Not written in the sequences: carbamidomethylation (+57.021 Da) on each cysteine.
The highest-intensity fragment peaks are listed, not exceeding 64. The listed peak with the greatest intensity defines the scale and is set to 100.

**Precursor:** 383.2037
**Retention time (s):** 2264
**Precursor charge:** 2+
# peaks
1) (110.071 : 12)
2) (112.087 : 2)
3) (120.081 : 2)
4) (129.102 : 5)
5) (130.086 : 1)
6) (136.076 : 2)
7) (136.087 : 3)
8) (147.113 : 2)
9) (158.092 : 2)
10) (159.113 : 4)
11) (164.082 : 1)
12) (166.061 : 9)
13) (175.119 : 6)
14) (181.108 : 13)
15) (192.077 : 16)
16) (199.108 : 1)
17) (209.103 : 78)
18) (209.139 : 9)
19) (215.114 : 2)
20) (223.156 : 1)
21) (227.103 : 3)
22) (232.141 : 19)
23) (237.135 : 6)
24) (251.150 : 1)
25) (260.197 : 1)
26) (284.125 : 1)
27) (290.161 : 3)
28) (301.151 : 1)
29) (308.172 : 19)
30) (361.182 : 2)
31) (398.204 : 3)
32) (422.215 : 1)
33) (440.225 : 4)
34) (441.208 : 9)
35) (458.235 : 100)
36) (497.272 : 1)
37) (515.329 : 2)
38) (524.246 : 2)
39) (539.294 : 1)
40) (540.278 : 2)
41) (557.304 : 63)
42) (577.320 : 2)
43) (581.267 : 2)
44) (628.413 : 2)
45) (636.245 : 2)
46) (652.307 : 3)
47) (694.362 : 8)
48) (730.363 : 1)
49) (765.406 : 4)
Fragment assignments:
175.12,y1
232.14,y2
361.18,y3
458.24,y4
557.30,y5
694.36,y6
209.10,b2
308.17,b3
158.09,y1-NH3
215.11,y2-NH3
440.23,y4-H2O
441.21,y4-NH3
539.29,y5-H2O
540.28,y5-NH3
290.16,b3-H2O
181.11,a2
199.11,internal-PE-CO
209.14,internal-HV-CO
227.10,internal-PE
237.14,internal-HV
284.13,internal-PEG
110.07,imm(H)
112.09,imm(R-NH3)
Top hit: AHVPEGR
Reliability: 0.99
Molecular formula: C32H52N12O10
Monoisotopic mass: 764.3929 Da
Intensity explained: 83%
Bonds covered: 6 of 6
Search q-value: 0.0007
Order not fixed by the main ion series: none

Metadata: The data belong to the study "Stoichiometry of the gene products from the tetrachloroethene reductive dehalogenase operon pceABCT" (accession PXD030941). Protease used: trypsin. The instrument in this experiment was Orbitrap Exploris 480.